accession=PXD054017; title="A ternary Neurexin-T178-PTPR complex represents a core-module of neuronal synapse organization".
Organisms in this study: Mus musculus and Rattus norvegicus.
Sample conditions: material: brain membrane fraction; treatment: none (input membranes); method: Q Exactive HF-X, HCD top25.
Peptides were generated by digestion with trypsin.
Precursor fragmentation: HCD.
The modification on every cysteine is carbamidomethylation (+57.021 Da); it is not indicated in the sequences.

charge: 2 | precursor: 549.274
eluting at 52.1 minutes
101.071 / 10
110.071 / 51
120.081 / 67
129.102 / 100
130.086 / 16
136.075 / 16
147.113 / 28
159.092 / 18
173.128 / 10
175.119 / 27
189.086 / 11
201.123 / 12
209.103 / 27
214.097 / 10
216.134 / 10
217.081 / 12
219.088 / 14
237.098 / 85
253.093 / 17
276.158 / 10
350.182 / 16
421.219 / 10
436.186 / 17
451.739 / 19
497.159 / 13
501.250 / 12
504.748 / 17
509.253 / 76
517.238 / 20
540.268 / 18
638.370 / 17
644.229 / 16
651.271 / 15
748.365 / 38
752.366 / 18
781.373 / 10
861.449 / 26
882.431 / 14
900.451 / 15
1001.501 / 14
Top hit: [Formyl]-AHIAQLCEK (high)
Theoretical neutral mass: 1096.5335 Da; Bonds covered: 6 of 8; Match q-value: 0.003; Order not fixed by the main ion series: A1-H2, Q5-L6
Peak annotations:
101.071 / 10 <Imm-Q>
110.071 / 51 <Imm-H>
120.081 / 67 <n/a>
129.102 / 100 <y1-H2O>
130.086 / 16 <y1-NH3>
136.075 / 16 <n/a>
147.113 / 28 <y1>
159.092 / 18 <n/a>
173.128 / 10 <n/a>
175.119 / 27 <n/a>
189.086 / 11 <n/a>
201.123 / 12 <n/a>
209.103 / 27 <a2>
214.097 / 10 <n/a>
216.134 / 10 <n/a>
217.081 / 12 <n/a>
219.088 / 14 <b2-H2O>
237.098 / 85 <b2>
253.093 / 17 <n/a>
276.158 / 10 <y2>
350.182 / 16 <b3>
421.219 / 10 <b4>
436.186 / 17 <y3>
451.739 / 19 <n/a>
497.159 / 13 <n/a>
501.250 / 12 <n/a>
504.748 / 17 <n/a>
509.253 / 76 <n/a>
517.238 / 20 <n/a>
540.268 / 18 <prec-H2O++>
638.370 / 17 <n/a>
644.229 / 16 <n/a>
651.271 / 15 <n/a>
748.365 / 38 <y6>
752.366 / 18 <n/a>
781.373 / 10 <n/a>
861.449 / 26 <y7>
882.431 / 14 <n/a>
900.451 / 15 <n/a>
1001.501 / 14 <n/a>